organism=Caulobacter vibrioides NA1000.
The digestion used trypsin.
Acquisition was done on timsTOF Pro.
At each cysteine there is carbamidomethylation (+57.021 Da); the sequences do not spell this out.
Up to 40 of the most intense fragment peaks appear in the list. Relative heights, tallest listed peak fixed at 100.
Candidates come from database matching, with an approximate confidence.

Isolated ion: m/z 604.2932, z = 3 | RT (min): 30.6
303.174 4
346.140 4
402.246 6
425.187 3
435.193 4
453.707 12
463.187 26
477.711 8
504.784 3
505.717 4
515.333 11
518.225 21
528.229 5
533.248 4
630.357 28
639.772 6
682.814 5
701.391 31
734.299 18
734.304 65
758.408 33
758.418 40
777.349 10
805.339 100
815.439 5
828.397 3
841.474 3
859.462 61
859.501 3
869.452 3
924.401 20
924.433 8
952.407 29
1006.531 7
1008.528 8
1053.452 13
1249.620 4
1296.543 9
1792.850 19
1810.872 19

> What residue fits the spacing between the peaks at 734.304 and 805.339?
That is a gap of 71.035, so it matches alanine (A) (residue mass 71.037).

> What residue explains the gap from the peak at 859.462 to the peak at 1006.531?
The peaks are 147.069 apart, matching phenylalanine (F) with residue mass 147.068.

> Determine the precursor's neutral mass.
Evaluating 3 × (m/z − 1.00728) gives 1809.858 Da.

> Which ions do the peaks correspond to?
y2 303.174
y3 402.246
y4 515.333
y5 630.357
y6 701.391
y7 758.418
y8 859.462
y9 1006.531
y12 1249.620
b4 463.187
b7 734.304
b8 805.339
b9 952.407
b10 1053.452
b13 1296.543
y16-H2O^2 828.397
b10-H2O^2 518.225
b13-H2O^2 639.772
a4 435.193
a8 777.349
precursor 1810.872

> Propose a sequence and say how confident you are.
HMGHVGDAFTGADLVQR
Confidence: 99%
Alternative assignments: none

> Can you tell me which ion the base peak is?
The m/z 805.339 peak is b8, meaning the first 8 residues (HMGHVGDA), charge 1+.